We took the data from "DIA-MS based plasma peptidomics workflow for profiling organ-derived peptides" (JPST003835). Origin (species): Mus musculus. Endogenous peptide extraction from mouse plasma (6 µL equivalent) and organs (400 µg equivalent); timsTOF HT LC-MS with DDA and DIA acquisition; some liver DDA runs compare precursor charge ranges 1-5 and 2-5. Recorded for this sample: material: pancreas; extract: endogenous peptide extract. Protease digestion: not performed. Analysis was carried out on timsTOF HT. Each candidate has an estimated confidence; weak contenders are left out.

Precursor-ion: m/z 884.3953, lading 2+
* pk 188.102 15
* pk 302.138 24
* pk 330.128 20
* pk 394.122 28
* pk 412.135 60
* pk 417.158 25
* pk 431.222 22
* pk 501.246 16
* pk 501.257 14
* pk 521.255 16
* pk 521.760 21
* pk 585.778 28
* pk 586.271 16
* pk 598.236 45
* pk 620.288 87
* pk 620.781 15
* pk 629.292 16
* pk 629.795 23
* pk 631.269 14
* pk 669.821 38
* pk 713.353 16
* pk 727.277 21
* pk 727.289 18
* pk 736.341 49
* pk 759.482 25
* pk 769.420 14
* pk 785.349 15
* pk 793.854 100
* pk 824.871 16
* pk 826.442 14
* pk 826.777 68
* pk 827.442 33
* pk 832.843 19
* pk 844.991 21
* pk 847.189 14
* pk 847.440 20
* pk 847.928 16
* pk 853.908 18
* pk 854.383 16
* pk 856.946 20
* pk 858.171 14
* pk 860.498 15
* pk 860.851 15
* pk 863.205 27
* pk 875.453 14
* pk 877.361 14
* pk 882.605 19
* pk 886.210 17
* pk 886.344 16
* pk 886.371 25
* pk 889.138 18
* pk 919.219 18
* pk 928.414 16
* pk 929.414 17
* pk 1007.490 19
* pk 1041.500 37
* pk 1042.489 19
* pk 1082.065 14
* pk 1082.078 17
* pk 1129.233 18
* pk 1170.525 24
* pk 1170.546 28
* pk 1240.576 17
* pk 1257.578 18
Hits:
  YSLHGPSGEIESVDDY (prob. 0.99)
Modified residues: none; Elemental formula: C77H110N18O30; Error: +7.1 ppm; Matched intensity: 45%; Cleavages seen: 8 of 15; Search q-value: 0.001; From protein: GRB10-interacting GYF protein 1 (Gigyf1, Q99MR1); Taxon: Mus musculus; Order not fixed by the main ion series: Y1-H4, G5-E9
Ion assignments: 330.128 internal VDD; 394.122 y(3)-H2O; 412.135 y(3); 501.246 b(4); 521.255 b(10)(2+); 521.760 b(10)(2+) isotope; 585.778 b(11)(2+); 598.236 y(5); 620.288 b(12)-H2O(2+); 629.292 b(12)(2+); 629.795 b(12)(2+) isotope; 669.821 b(13)-H2O(2+); 727.277 y(6); 736.341 b(14)(2+); 793.854 b(15)(2+); 928.414 b(9); 929.414 b(9) isotope; 1041.500 b(10); 1170.546 b(11); 1257.578 b(12)